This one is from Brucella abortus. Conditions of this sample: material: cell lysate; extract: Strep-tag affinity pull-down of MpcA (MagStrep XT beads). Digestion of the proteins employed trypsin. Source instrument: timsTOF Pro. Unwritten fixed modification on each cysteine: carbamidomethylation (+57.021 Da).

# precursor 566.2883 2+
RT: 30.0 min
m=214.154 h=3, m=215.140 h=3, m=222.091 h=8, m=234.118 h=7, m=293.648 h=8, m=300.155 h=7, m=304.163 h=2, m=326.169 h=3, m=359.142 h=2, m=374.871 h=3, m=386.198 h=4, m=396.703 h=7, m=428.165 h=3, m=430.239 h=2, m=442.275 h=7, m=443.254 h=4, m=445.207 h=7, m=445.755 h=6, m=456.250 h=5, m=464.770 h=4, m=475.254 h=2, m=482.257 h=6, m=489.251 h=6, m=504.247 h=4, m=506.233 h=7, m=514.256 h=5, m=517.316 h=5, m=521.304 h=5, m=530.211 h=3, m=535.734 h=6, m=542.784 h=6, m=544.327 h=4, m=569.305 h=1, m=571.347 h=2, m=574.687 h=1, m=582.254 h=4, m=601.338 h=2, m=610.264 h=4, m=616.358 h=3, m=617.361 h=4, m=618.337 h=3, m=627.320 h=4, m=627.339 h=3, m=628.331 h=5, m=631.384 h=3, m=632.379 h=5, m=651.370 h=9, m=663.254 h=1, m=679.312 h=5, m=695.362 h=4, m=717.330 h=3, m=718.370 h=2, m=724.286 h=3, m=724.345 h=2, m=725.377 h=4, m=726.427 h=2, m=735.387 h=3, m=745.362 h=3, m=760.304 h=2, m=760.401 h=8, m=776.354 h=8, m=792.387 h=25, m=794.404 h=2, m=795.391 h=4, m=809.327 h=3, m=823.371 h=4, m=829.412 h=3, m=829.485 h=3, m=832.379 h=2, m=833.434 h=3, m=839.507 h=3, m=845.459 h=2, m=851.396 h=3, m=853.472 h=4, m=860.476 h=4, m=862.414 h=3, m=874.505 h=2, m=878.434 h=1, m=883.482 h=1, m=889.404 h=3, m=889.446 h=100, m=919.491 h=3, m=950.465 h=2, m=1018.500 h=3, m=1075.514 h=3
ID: EIPPLDYER
Confidence: 85%
Alternative assignments: something else 15%
PTMs: none; Molecular formula: C51H78N12O17; Error: +1.1 ppm; Share of listed intensity explained: 31%; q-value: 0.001; Protein: tRNA-dihydrouridine(20/20a) synthase (dusA, Q57DP3); Residues: 193-201; Protein's organism: Brucella abortus; Residues whose order the peaks leave open: E1-I2, P4-L5, D6-Y7, E8-R9
What each peak is: 215.140 [a2], 304.163 [y2], 396.703 [y6++], 582.254 [y4], 792.387 [y6], 889.446 [y7]